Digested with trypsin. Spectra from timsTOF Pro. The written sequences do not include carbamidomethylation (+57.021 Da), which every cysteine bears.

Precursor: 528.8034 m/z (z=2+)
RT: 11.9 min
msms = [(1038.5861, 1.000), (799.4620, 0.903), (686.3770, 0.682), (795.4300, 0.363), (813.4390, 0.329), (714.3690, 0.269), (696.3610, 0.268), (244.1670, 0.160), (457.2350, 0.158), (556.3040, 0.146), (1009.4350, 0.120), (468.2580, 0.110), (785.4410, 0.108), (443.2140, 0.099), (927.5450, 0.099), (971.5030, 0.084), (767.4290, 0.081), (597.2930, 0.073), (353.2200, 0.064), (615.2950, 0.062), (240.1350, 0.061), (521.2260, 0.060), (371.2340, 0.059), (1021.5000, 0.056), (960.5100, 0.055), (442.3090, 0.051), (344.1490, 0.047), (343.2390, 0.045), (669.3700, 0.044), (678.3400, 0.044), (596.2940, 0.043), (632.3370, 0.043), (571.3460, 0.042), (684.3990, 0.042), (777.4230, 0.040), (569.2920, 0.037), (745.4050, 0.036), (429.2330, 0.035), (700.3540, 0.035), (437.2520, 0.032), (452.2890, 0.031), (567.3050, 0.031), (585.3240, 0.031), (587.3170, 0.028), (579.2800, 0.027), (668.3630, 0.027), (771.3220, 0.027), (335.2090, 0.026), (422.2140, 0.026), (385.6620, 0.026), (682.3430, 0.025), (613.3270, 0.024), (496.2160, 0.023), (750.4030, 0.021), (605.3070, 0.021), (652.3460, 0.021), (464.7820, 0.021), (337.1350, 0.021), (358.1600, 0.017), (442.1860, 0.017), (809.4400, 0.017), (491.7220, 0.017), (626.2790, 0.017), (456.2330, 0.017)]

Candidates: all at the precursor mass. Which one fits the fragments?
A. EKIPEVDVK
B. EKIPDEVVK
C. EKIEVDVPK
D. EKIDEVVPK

Choice D, EKIDEVVPK. Matched ions (b and y): 4 for A, 4 for B, 8 for C and 11 for D.

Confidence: 99%
Assigned peaks:
240.14 → b2-H2O
244.17 → y2
343.24 → y3
344.15 → int(DEV)
353.22 → b3-H2O
358.16 → int(IDE)
371.23 → b3
442.31 → y4
443.21 → int(DEVV)
457.24 → int(IDEV)
571.35 → y5
597.29 → b5-H2O
615.30 → b5
668.36 → y6-H2O
686.38 → y6
696.36 → b6-H2O
714.37 → b6
785.44 → a7
795.43 → b7-H2O
799.46 → y7
813.44 → b7
927.55 → y8